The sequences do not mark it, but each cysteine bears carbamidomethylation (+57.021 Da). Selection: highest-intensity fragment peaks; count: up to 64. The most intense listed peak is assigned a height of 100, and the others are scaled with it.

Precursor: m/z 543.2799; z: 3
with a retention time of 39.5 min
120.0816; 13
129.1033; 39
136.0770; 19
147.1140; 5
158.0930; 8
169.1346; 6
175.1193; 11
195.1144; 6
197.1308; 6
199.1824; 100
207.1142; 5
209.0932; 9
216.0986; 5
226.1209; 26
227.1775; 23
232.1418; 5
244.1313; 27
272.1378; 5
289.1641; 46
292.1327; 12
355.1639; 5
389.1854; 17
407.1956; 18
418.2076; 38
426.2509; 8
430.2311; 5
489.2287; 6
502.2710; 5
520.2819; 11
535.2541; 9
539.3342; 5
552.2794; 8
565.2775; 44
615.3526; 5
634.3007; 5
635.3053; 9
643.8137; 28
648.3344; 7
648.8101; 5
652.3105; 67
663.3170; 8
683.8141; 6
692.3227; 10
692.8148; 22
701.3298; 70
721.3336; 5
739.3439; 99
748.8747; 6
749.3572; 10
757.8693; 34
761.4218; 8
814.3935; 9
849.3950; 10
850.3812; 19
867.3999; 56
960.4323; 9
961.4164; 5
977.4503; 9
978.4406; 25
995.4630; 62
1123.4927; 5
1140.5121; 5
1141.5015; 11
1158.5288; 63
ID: IIDKYQQSSFEGGR (confidence 0.99)
Formula: C71H110N20O24
Theoretical neutral mass: 1626.8002 Da
Cleavages seen: 13 of 13
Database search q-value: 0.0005
Order not fixed by the main ion series: none
Assigned peaks:
120.0816 → imm(F)
136.0770 → imm(Y)
158.0930 → y(1)-NH3
175.1193 → y(1)
199.1824 → a(2)
216.0986 → int. QS
227.1775 → b(2)
232.1418 → y(2)
244.1313 → int. DK
272.1378 → y(3)-NH3
289.1641 → y(3)
292.1327 → int. YQ
407.1956 → int. DKY
418.2076 → y(4)
489.2287 → y(9)-H2O^2
520.2819 → int. IDKY
535.2541 → int. DKYQ
565.2775 → y(5)
615.3526 → b(5)-H2O
634.3007 → y(6)-H2O
635.3053 → y(11)-NH3^2
643.8137 → y(11)^2
652.3105 → y(6)
692.3227 → y(12)-H2O^2
692.8148 → y(12)-NH3^2
701.3298 → y(12)^2
721.3336 → y(7)-H2O
739.3439 → y(7)
749.3572 → y(13)-NH3^2
757.8693 → y(13)^2
761.4218 → b(6)
849.3950 → y(8)-H2O
850.3812 → y(8)-NH3
867.3999 → y(8)
977.4503 → y(9)-H2O
978.4406 → y(9)-NH3
995.4630 → y(9)
1140.5121 → y(10)-H2O
1141.5015 → y(10)-NH3
1158.5288 → y(10)

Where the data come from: The proteins had been digested by trypsin. MS/MS on Orbitrap Fusion Lumos, fragmentation by HCD.